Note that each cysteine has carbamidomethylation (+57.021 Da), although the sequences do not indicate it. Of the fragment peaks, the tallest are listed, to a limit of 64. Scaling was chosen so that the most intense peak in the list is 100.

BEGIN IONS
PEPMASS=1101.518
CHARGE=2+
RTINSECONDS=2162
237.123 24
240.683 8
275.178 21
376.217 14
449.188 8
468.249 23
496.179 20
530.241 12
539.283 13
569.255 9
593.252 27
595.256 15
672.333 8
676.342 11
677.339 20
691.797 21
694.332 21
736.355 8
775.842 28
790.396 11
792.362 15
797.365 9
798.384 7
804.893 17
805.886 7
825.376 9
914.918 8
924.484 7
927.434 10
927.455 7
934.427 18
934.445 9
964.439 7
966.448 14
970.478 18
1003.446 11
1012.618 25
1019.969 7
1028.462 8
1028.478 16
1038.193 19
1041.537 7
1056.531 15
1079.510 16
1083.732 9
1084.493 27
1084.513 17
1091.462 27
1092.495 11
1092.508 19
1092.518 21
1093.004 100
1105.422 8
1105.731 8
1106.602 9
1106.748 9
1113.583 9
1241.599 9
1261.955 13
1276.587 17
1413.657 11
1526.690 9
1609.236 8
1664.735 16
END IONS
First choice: VFTCSVMHEALHNHYTQK
Confidence in the match: 0.99
PTMs: only the fixed ones
Cleavages seen: 11 of 17
Measured neutral mass: 2201.021 Da
Termini: one end was not made by the enzyme
Fragment assignments: y3 +TQK 376.217, y4 +Y 539.283, y5 +H 676.342, y6 +N 790.396, y7 +H 927.434, b5 595.256, b6 +V 694.332, b7 +M 825.376, b9 +HE 1091.462, b13 1526.690, b16²⁺ +HYT 964.439, b17²⁺ +Q 1028.462, a7 797.365, parent-H2O²⁺ 1092.508, parent-NH3²⁺ 1093.004

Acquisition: The sample material stems from Candidatus Lokiarchaeum ossiferum. The sample: material: formaldehyde-crosslinked cell lysate; treatment: IgG beads (control); extract: immunoprecipitation, on-bead digest. The digesting enzyme was trypsin. The measurements were made on timsTOF HT.